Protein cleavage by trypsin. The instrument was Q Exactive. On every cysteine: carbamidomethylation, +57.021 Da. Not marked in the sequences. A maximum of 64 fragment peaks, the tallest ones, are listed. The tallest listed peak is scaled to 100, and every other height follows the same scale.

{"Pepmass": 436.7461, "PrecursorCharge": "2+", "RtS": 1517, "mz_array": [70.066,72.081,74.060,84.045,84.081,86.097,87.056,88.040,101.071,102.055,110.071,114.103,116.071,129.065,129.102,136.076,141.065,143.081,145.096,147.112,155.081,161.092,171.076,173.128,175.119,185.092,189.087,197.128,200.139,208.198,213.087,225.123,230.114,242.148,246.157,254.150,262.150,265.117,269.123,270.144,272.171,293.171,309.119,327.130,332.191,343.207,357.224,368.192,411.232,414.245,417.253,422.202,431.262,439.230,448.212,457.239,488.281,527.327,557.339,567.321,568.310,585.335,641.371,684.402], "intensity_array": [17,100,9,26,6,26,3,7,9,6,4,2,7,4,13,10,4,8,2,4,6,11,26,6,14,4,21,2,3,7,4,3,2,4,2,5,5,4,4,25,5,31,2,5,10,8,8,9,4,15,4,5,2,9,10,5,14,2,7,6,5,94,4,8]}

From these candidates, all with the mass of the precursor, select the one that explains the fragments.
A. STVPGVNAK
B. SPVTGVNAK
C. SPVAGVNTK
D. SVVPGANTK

A

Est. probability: 0.99
Marked peaks:
ion	m/z
immonium P	70.07
immonium V	72.08
immonium T	74.06
immonium K-NH3	84.08
immonium N	87.06
y1-H2O	129.10
y1	147.11
int(PG)	155.08
a2	161.09
b2-H2O	171.08
b2	189.09
int(VP)	197.13
y2-H2O	200.14
int(VPG)	254.15
b3-H2O	270.14
y6 2+	293.17
y3	332.19
int(PGVN)	368.19
y4	431.26
int(PGVNA)	439.23
y5	488.28
y6-NH3	568.31
y6	585.34
y7	684.40